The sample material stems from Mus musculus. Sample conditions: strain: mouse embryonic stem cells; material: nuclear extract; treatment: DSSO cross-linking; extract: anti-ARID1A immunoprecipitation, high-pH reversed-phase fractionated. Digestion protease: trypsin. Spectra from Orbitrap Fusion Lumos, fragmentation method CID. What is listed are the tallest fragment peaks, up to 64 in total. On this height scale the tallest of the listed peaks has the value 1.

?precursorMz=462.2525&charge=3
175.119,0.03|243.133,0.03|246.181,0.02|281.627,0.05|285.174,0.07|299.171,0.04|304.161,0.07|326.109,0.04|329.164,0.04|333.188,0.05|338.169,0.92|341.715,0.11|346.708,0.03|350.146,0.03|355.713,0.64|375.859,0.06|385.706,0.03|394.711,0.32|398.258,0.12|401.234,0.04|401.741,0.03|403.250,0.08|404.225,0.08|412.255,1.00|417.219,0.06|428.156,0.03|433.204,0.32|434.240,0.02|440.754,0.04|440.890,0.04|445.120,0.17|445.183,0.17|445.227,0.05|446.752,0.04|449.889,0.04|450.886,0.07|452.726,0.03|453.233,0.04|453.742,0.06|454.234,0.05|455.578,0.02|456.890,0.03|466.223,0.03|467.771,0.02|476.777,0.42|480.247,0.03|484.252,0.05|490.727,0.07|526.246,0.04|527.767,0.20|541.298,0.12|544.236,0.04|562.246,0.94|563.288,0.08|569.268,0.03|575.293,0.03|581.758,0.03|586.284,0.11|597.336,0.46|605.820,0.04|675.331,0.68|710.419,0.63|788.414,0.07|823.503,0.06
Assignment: TREPLILEEER (0.99)
PTMs: none | Elemental formula: C59H101N17O21 | Monoisotopic mass: 1383.7358 Da | Intensity explained: 76% | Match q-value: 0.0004 | Protein match: WD repeat-containing protein 3 (Wdr3, Q8BHB4) | Organism: Mus musculus
Fragment ions:
175.119,0.03 [y1+]|243.133,0.03 [internal LE]|246.181,0.02 [?]|281.627,0.05 [y4++]|285.174,0.07 [?]|299.171,0.04 [b5++]|304.161,0.07 [y2+]|326.109,0.04 [?]|329.164,0.04 [y5-H2O++]|333.188,0.05 [?]|338.169,0.92 [y5++]|341.715,0.11 [?]|346.708,0.03 [b6-H2O++]|350.146,0.03 [?]|355.713,0.64 [b6++]|375.859,0.06 [?]|385.706,0.03 [y6-H2O++]|394.711,0.32 [y6++]|398.258,0.12 [?]|401.234,0.04 [?]|401.741,0.03 [?]|403.250,0.08 [b7-H2O++]|404.225,0.08 [?]|412.255,1.00 [b7++]|417.219,0.06 [?]|428.156,0.03 [?]|433.204,0.32 [y3+]|434.240,0.02 [?]|440.754,0.04 [?]|440.890,0.04 [?]|445.120,0.17 [?]|445.183,0.17 [?]|445.227,0.05 [?]|446.752,0.04 [?]|449.889,0.04 [?]|450.886,0.07 [?]|452.726,0.03 [?]|453.233,0.04 [?]|453.742,0.06 [?]|454.234,0.05 [?]|455.578,0.02 [?]|456.890,0.03 [?]|466.223,0.03 [?]|467.771,0.02 [b8-H2O++]|476.777,0.42 [b8++]|480.247,0.03 [?]|484.252,0.05 [b4+]|490.727,0.07 [?]|526.246,0.04 [?]|527.767,0.20 [?]|541.298,0.12 [b9++]|544.236,0.04 [y4-H2O+]|562.246,0.94 [y4+]|563.288,0.08 [?]|569.268,0.03 [?]|575.293,0.03 [?]|581.758,0.03 [?]|586.284,0.11 [?]|597.336,0.46 [b5+]|605.820,0.04 [b10++]|675.331,0.68 [y5+]|710.419,0.63 [b6+]|788.414,0.07 [y6+]|823.503,0.06 [b7+]